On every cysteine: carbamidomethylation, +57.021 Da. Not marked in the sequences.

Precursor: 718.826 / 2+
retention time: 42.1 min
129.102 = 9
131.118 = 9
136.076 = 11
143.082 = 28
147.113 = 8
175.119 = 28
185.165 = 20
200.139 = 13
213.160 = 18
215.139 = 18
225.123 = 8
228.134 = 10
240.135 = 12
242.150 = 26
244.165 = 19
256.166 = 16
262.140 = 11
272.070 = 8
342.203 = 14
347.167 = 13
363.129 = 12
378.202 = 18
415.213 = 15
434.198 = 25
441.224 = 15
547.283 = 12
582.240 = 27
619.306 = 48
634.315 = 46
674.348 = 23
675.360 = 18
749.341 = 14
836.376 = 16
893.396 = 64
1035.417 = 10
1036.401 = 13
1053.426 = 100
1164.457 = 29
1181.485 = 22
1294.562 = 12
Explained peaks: 175.12 y1 +R, 347.17 y3 +GD, 434.20 y4 +S, 547.28 y5 +L, 634.32 y6 +S, 749.34 y7 +D, 836.38 y8 +S, 893.40 y9 +G, 1053.43 y10 +C, 1181.49 y11 +Q, 1294.56 y12 +L, 143.08 b1 +[Carbamyl]-V, 256.17 b2 +L, 1035.42 y10-H2O, 1036.40 y10-NH3, 1164.46 y11-NH3, 582.24 y11-H2O 2+, 242.15 internal-LQ
Match: [Carbamyl]-VLQCGSDSLSGDR - 99%
Molecular formula: C55H93N19O24S
Theoretical neutral mass: 1435.6362 Da
Protein's organism: Homo sapiens
Neutral mass: 1435.637 Da
Residues the ladder does not order: G11-D12

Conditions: The sample under study is from Homo sapiens. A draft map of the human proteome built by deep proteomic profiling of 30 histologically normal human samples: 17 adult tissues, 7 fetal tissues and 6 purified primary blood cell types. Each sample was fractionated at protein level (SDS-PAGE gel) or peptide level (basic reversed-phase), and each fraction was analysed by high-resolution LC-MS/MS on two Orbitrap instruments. Experimental condition: clinical group: histologically normal; time: adult; material: monocytes; extract: basic reversed-phase peptide fractionation; method: basic reversed-phase fractionation, LTQ Orbitrap Elite; fraction: 21. Fragmentation method: HCD.